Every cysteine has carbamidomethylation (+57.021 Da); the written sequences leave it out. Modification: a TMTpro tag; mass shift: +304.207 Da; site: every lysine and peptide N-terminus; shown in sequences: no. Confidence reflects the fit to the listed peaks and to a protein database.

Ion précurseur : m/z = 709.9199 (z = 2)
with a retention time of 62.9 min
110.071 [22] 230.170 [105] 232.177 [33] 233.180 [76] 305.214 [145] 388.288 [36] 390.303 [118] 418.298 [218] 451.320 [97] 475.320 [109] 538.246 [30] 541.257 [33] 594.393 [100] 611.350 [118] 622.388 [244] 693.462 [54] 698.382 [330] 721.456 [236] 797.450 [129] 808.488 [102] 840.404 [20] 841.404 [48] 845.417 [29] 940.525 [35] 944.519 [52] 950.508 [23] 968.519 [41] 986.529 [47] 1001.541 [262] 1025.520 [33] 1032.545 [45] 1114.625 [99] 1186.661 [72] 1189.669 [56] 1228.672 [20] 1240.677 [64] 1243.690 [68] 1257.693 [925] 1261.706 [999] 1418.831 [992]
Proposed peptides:
- LGFVSCK [99%]
PTMs: only the fixed ones; Molecular formula: C52[13C]14H109N11[15N]4O16S; Precursor error: +0.3 ppm; Bonds covered: 6 of 6; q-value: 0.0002
Fragment matches: 305.214 (intact tag), 390.303 (a(1)), 418.298 (b(1)), 451.320 (y(1)), 475.320 (b(2)), 594.393 (a(3)), 611.350 (y(2)), 622.388 (b(3)), 693.462 (a(4)), 698.382 (y(3)), 721.456 (b(4)), 797.450 (y(4)), 808.488 (b(5)), 940.525 (a(6)), 944.519 (y(5)), 950.508 (b(6)-H2O), 968.519 (b(6)), 1001.541 (y(6)), 1418.831 (precursor)

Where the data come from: The origin of the sample is Rattus norvegicus. The digesting enzyme was trypsin. Recorded on Q Exactive HF.